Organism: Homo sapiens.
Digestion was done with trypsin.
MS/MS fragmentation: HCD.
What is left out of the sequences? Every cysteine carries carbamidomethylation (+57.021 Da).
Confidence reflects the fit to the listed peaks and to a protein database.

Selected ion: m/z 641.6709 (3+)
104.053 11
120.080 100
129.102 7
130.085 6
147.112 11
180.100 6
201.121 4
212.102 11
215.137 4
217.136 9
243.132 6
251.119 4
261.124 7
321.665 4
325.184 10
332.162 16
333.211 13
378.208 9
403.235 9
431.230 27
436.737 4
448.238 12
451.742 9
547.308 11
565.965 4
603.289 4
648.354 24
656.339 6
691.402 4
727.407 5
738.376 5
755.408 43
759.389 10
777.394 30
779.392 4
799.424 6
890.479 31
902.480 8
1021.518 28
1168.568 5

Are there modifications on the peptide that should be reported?
Yes; oxidation on M2.

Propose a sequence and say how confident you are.
LM(ox)AVPNLFMLETVDSVK
Confidence: very high, 99%
Lower-ranked matches: nothing close

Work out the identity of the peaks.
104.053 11 immonium M
120.080 100 immonium F
129.102 7 y1-H2O
130.085 6 y1-NH3
147.112 11 y1
180.100 6 none
201.121 4 int. TV
212.102 11 int. PN
215.137 4 int. LE-CO
217.136 9 none
243.132 6 int. LE
251.119 4 none
261.124 7 b2
321.665 4 none
325.184 10 int. PNL
332.162 16 b3
333.211 13 y3
378.208 9 none
403.235 9 a4
431.230 27 b4
436.737 4 y8-H2O++
448.238 12 y4
451.742 9 none
547.308 11 y5
565.965 4 none
603.289 4 int. PNLFM
648.354 24 y6
656.339 6 none
691.402 4 none
727.407 5 none
738.376 5 b7-NH3
755.408 43 b7
759.389 10 y7-H2O
777.394 30 y7
779.392 4 none
799.424 6 none
890.479 31 y8
902.480 8 b8
1021.518 28 y9
1168.568 5 none

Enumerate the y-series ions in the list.
y1, y3, y4, y5, y6, y7, y8 and y9.